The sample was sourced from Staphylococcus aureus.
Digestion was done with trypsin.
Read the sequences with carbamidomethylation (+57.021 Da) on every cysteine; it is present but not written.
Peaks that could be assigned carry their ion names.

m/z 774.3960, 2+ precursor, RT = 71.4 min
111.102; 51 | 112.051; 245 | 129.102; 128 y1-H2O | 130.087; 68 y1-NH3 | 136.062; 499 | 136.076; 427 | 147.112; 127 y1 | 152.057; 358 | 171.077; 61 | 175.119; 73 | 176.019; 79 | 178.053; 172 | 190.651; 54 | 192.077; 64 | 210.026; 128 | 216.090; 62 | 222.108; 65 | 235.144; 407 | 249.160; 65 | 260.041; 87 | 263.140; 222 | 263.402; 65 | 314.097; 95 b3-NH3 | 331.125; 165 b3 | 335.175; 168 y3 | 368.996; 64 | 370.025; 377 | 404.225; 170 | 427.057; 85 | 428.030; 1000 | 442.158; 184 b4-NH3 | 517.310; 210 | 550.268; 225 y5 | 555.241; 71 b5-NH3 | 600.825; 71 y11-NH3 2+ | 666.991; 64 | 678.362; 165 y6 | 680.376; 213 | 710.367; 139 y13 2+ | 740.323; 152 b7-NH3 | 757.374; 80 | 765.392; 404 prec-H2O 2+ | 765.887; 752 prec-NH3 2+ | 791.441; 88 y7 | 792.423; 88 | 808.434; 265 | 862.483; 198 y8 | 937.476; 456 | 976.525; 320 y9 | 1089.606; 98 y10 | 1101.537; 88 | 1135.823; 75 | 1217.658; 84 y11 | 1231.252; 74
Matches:
1) QSDQLNALKSQGMK | 99%
Modified residues: none | Elemental formula: C63H110N20O23S | Mass error: +0.1 ppm | Matched intensity: 36% | Bonds covered: 10 of 13 | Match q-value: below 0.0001 | Precursor neutral mass: 1546.777 Da | Residues the ladder does not order: S2-D3, S10-Q11, G12-M13